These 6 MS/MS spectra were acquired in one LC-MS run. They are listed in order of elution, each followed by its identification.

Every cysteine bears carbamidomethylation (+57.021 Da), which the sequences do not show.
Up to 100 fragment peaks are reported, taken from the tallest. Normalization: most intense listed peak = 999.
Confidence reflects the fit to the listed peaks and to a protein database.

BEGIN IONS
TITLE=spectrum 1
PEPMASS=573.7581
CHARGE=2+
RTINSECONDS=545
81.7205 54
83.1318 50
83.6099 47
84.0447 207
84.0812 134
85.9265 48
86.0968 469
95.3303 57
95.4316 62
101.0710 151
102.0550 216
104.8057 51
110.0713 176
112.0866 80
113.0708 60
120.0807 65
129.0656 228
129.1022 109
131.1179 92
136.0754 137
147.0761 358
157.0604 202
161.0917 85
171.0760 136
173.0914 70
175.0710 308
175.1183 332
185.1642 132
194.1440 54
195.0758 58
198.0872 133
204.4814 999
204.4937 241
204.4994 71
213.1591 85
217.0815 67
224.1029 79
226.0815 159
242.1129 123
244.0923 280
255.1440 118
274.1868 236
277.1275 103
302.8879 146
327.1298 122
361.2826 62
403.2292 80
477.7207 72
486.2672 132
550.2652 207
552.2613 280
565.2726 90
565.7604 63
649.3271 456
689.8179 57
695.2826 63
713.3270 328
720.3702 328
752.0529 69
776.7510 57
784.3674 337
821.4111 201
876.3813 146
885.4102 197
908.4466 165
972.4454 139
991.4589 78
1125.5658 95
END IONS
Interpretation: SSSTAYM[+15.9949]DLR
Estimated confidence: 0.99
Other possibilities: -
Matched peaks: immonium L/I at 86.0968, immonium R-NH3 at 112.0866, immonium Y at 136.0754, a2 at 147.0761, b2-H2O at 157.0604, b2 at 175.0710, y1 at 175.1183, b3-H2O at 244.0923, y3 at 403.2292, y8-H2O++ at 477.7207, y4-CH4SO at 486.2672, y4 at 550.2652, y5-CH4SO at 649.3271, y5 at 713.3270, y6-CH4SO at 720.3702, y6 at 784.3674, y7-CH4SO at 821.4111, y7 at 885.4102, y8-CH4SO at 908.4466, y8 at 972.4454

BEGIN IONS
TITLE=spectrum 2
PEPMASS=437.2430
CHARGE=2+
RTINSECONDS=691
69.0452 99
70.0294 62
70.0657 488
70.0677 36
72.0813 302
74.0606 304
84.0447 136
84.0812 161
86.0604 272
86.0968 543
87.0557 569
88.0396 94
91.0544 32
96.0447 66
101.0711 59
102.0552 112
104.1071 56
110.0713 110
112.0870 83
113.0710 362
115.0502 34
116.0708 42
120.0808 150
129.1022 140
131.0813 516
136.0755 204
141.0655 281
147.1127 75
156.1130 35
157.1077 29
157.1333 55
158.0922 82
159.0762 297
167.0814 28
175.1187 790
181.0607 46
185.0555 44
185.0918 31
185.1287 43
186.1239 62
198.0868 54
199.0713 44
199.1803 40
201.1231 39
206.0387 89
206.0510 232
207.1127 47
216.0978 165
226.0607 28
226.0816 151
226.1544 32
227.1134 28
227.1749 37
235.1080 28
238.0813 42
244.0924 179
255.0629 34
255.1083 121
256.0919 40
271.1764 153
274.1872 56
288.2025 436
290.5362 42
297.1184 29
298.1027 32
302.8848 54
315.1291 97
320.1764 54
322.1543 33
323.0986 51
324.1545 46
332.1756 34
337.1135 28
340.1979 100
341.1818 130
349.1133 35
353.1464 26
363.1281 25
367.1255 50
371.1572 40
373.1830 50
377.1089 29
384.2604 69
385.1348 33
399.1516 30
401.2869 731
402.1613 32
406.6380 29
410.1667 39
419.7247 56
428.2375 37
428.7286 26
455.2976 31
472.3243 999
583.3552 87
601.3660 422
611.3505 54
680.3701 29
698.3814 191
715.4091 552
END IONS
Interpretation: GTNEALLR
Estimated confidence: 0.99
Other possibilities: -
Matched peaks: immonium T at 74.0606, immonium E-H2O at 84.0447, immonium L/I at 86.0968, immonium N at 87.0557, immonium E at 102.0552, immonium R-NH3 at 112.0870, a2 at 131.0813, b2-H2O at 141.0655, y1-H2O at 157.1077, int AL-CO at 157.1333, y1-NH3 at 158.0922, b2 at 159.0762, y1 at 175.1187, int AL at 185.1287, int TN-H2O at 198.0868, int LL-CO at 199.1803, int TN at 216.0978, int NE-H2O at 226.0816, int LL at 227.1749, int NE at 244.0924, b3-H2O at 255.1083, b3-NH3 at 256.0919, y2-NH3 at 271.1764, y2 at 288.2025, int NEA-H2O at 297.1184, int NEA at 315.1291, y3-NH3 at 384.2604, b4-NH3 at 385.1348, y3 at 401.2869, b4 at 402.1613, p-H2O++ at 428.2375, p-NH3++ at 428.7286, y4-NH3 at 455.2976, y4 at 472.3243, y5-H2O at 583.3552, y5 at 601.3660, y6-NH3 at 698.3814, y6 at 715.4091

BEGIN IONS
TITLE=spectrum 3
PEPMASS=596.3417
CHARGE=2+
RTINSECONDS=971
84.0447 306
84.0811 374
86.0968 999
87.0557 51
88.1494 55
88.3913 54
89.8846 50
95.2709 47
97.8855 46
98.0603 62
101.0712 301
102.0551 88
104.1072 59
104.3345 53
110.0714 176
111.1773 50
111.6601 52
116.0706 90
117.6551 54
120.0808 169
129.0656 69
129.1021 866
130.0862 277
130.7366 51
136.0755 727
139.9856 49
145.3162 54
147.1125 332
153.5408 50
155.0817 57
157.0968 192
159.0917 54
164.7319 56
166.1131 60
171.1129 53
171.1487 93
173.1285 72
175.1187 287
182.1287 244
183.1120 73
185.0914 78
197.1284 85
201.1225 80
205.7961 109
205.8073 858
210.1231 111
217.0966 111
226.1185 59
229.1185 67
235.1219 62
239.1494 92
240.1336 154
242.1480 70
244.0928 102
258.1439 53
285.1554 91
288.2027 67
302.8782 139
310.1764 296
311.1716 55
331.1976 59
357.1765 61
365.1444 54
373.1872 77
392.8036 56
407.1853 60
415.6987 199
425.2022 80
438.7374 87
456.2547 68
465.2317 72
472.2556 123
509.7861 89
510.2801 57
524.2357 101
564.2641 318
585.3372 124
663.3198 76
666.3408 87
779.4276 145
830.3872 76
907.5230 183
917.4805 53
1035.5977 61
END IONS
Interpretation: GVQKILQDYK
Estimated confidence: 0.99
Other possibilities: -
Matched peaks: immonium Q-NH3 at 84.0447, immonium K-NH3 at 84.0811, immonium L/I at 86.0968, immonium Q at 101.0712, a2 at 129.1021, y1-NH3 at 130.0862, immonium Y at 136.0755, y1 at 147.1125, b2 at 157.0968, b3 at 285.1554, y2 at 310.1764, int LQD at 357.1765, y3 at 425.2022, y8-NH3++ at 509.7861, y5 at 666.3408, y6 at 779.4276, y7 at 907.5230

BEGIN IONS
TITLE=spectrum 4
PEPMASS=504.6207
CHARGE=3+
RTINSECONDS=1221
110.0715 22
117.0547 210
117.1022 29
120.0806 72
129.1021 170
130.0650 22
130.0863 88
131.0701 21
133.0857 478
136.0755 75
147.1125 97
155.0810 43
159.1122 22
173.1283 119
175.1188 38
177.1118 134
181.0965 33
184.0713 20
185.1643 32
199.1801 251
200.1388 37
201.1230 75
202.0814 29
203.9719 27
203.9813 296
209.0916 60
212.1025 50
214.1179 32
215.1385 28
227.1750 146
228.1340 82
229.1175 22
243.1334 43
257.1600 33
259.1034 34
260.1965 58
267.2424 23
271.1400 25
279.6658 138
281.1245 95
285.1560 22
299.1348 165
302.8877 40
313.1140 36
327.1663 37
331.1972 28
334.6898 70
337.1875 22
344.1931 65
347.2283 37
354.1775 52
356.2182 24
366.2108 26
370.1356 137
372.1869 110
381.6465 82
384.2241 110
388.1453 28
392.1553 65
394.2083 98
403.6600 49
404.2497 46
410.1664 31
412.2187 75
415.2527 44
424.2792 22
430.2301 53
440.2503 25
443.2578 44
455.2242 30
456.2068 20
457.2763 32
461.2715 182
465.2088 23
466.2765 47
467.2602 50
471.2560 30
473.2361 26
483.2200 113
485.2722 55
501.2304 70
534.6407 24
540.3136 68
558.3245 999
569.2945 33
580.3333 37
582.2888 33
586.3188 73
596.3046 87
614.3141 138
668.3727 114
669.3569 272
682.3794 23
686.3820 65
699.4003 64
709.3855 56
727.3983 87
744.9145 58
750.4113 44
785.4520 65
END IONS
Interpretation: LLESGGGLVQPGGSLK
Estimated confidence: 0.99
Other possibilities: -
Matched peaks: y1-H2O at 129.1021, y1-NH3 at 130.0863, y1 at 147.1125, int PG at 155.0810, int SL-CO at 173.1283, int SGG-H2O at 184.0713, a2 at 199.1801, int VQ-CO at 200.1388, int SL at 201.1230, int SGG at 202.0814, int PGG at 212.1025, int LE-CO at 215.1385, b2 at 227.1750, int VQ at 228.1340, int LE at 243.1334, int SGGG at 259.1034, y2 at 260.1965, y6++ at 279.6658, int GGGL at 285.1560, int PGGS at 299.1348, y7-H2O++ at 334.6898, y3 at 347.2283, b3 at 356.2182, y8-H2O++ at 384.2241, y4 at 404.2497, int PGGSL at 412.2187, y5 at 461.2715, y6-H2O at 540.3136, y6 at 558.3245, a7 at 586.3188, b7-H2O at 596.3046, b7 at 614.3141, y7-H2O at 668.3727, y7-NH3 at 669.3569, y7 at 686.3820, a8 at 699.4003, b8-H2O at 709.3855, b8 at 727.3983, y8 at 785.4520

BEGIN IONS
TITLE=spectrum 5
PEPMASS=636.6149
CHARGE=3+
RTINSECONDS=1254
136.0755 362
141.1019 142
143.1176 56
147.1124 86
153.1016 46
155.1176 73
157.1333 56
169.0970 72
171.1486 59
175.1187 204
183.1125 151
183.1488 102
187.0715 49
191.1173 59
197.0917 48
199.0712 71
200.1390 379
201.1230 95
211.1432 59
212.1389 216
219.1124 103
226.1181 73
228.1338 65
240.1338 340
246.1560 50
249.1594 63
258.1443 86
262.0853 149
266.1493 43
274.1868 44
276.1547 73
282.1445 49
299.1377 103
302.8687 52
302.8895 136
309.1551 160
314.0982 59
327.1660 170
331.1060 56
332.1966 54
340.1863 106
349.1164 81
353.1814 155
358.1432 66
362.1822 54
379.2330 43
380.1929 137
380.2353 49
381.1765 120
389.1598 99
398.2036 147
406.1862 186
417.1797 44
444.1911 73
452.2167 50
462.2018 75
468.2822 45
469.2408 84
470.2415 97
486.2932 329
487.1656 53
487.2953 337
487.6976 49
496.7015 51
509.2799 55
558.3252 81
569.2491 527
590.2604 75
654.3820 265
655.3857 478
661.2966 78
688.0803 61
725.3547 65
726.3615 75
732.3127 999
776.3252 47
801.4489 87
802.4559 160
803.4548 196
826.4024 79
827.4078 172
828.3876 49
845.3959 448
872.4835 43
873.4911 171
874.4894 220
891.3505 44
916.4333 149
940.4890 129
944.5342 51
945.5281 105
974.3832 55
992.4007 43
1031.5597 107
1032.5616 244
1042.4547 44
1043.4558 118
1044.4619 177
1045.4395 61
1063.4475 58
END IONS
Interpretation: M[+15.9949]NSLQADDTAIYYCAR
Estimated confidence: 0.99
Other possibilities: -
Matched peaks: immonium Y at 136.0755, y1 at 175.1187, y2 at 246.1560, b2 at 262.0853, b3-H2O at 331.1060, b3 at 349.1164, y5-NH3++ at 358.1432, y3-NH3 at 389.1598, b4-CH4SO at 398.2036, y3 at 406.1862, b4-H2O at 444.1911, b4 at 462.2018, int YYC at 487.1656, y4 at 569.2491, b5 at 590.2604, b6 at 661.2966, y5 at 732.3127, b7 at 776.3252, y6 at 845.3959, b8 at 891.3505, y7 at 916.4333, b9-H2O at 974.3832, b9 at 992.4007

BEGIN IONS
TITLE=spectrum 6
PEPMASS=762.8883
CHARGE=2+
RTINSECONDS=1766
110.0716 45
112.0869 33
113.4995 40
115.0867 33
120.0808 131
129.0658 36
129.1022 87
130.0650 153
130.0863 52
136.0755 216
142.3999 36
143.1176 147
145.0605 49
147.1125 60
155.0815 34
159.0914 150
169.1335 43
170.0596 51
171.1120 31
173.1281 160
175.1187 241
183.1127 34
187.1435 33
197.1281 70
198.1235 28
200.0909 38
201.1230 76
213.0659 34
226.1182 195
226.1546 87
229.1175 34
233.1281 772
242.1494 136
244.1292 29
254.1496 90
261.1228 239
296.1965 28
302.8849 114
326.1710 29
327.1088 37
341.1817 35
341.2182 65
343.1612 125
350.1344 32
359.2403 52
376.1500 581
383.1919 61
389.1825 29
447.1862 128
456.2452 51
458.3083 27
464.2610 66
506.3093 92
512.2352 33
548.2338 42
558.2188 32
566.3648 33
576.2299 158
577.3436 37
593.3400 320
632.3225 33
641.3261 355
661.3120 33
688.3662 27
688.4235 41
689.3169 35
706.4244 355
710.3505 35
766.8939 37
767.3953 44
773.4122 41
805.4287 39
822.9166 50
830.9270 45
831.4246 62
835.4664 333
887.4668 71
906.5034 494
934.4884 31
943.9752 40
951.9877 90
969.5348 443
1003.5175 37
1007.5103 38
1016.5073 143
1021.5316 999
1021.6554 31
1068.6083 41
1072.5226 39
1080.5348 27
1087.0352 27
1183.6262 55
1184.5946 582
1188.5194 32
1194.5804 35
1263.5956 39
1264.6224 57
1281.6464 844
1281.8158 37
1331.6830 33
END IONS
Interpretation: GSVPYDAELSFALR
Estimated confidence: 0.99
Other possibilities: -
Matched peaks: immonium R-NH3 at 112.0869, immonium F at 120.0808, immonium Y at 136.0755, b2 at 145.0605, int VP-CO at 169.1335, int LS-CO at 173.1281, y1 at 175.1187, int LS-H2O at 183.1127, int VP at 197.1281, int LS at 201.1230, b3-H2O at 226.1182, int PY-CO at 233.1281, b3 at 244.1292, int PY at 261.1228, b4 at 341.1817, int YDA at 350.1344, y3 at 359.2403, int PYD at 376.1500, int PYDA at 447.1862, y4 at 506.3093, int PYDAE at 576.2299, y5 at 593.3400, y11-H2O++ at 632.3225, y11++ at 641.3261, int PYDAEL at 689.3169, y6 at 706.4244, y7 at 835.4664, y8 at 906.5034, y9-H2O at 1003.5175, y9 at 1021.5316, y10 at 1184.5946, y11-NH3 at 1264.6224, y11 at 1281.6464

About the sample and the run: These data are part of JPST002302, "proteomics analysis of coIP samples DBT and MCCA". Sample: Mus musculus. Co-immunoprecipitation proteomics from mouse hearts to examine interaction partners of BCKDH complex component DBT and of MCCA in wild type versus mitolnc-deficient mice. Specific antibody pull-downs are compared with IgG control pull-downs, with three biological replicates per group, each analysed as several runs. Recorded for this sample: treatment: IgG control pull-down. The enzyme used for digestion was trypsin. Mass spectrometer Q Exactive, fragmentation HCD.